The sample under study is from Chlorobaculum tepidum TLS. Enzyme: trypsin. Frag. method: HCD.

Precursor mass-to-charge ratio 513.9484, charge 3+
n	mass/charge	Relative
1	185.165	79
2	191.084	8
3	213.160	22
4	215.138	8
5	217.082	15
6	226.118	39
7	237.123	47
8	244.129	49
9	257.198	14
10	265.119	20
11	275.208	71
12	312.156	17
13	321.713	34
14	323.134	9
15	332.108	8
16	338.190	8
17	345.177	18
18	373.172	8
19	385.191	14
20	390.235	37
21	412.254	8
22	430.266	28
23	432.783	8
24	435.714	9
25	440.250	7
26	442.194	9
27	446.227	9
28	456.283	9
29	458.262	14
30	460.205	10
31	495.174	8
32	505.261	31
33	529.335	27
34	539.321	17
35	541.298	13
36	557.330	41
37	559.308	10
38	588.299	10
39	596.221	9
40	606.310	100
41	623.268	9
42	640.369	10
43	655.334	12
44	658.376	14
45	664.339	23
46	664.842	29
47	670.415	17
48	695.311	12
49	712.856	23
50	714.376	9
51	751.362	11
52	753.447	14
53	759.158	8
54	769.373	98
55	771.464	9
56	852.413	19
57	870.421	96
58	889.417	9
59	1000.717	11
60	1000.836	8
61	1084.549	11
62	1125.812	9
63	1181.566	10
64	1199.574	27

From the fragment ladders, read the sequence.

Charge 3+ and m/z 513.9484 put the neutral mass of the precursor at 1538.823 Da.

Stepping through the y ions from the C-terminus, beginning from water plus a proton (19.018):
y2 275.208: +256.190 = a mass that would fit K + K
y3 390.235: +115.027 = D
y4 505.261: +115.026 = D
y5 606.310: +101.049 = T
y6 769.373: +163.063 = Y
y7 870.421: +101.048 = T
y9 1084.549: +214.128 = maybe L/I + T; order not shown
y10 1199.574: +115.025 = D
Between the last y ion and the whole peptide (MH+): 340.26 = a gap, left open

We read the b series from the N-terminus, starting from a proton (1.007):
b2 213.160: +212.153 = maybe L/I + V; order not shown
b4 456.283: +243.123 = maybe D + K, or R + S; order not shown
b5 557.330: +101.047 = T
b6 670.415: +113.085 = L/I
b7 771.464: +101.049 = T

Between the cleavages of b 213.160 and y 1199.574, by the precursor mass: 128.10 = K

Partial sequence: {212.153}KDTLTYTDD{256.190}. Mass does not tell L from I, so L stands for either.

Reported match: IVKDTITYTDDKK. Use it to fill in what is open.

212.153 Da is IV, whose residues add up to 212.152.
256.190 Da is KK, whose residues add up to 256.190.
Total: 1538.819 Da calculated, 1538.823 Da from the precursor.

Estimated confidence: very strong, 99%
Assignments: 185.165 = a2; 213.160 = b2; 215.138 = internal-TI; 217.082 = internal-DT; 237.123 = internal-TY-CO; 244.129 = y4-H2O^2; 257.198 = y2-H2O; 265.119 = internal-TY; 275.208 = y2; 332.108 = internal-TDD; 345.177 = internal-KDT; 385.191 = y6^2; 390.235 = y3; 435.714 = y7^2; 456.283 = b4; 458.262 = internal-KDTI; 460.205 = internal-TDDK; 495.174 = internal-YTDD; 505.261 = y4; 529.335 = a5; 539.321 = b5-H2O; 557.330 = b5; 588.299 = y5-H2O; 606.310 = y5; 655.334 = y11-H2O^2; 664.339 = y11^2; 664.842 = y11^2 13C; 670.415 = b6; 751.362 = y6-H2O; 753.447 = b7-H2O; 769.373 = y6; 771.464 = b7; 852.413 = y7-H2O; 870.421 = y7; 1084.549 = y9; 1181.566 = y10-H2O; 1199.574 = y10